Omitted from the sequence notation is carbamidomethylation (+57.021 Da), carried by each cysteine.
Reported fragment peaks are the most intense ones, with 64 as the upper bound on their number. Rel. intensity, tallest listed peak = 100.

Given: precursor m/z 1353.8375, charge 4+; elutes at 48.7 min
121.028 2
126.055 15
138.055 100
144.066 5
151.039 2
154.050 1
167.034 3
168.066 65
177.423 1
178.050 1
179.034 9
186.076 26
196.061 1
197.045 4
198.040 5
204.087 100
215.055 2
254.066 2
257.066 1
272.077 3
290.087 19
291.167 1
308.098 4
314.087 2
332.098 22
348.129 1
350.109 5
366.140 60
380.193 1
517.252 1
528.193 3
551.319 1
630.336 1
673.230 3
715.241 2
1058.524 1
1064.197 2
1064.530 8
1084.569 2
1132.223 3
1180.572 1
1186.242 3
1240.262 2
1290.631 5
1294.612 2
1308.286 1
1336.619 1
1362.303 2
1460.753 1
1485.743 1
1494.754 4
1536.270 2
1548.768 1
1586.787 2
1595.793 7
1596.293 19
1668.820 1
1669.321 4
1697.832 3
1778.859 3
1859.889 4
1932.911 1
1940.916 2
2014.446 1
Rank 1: ELHHLQEQN[Glycan:HexNAc5Hex4Fuc1NeuGc2]VSNVFLDKEEFFIGSK picked at isotope +1
Probability correct: 0.90
Next best: none found
Molecular formula: C227H352N42O109
Explained intensity: 77%
Bonds covered: 6 of 24
Observed mass: 5411.321 Da (M+1 peak)
Ion assignments:
mz,ion
138.055,oxonium HexNAc fragment
144.066,oxonium HexNAc fragment
168.066,oxonium HexNAc-2H2O
186.076,oxonium HexNAc-H2O
204.087,oxonium HexNAc
290.087,oxonium NeuGc-H2O
291.167,y3
308.098,oxonium NeuGc
366.140,oxonium HexHexNAc
380.193,b3
517.252,b4
528.193,oxonium Hex2HexNAc
551.319,y5
630.336,b5
1064.197,Y1+++
1064.530,Y1+++ 13C
1084.569,y9
1180.572,Y2+Fuc+++
1595.793,Y1++
1596.293,Y1++ 13C
1668.820,Y1+Fuc++
1669.321,Y1+Fuc++ 13C

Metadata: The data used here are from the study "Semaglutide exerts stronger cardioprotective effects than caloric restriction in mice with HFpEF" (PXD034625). The biological source of the sample is Mus musculus. Recorded for this sample: material: blood plasma. The proteins were cleaved with trypsin. Fragmentation method: HCD.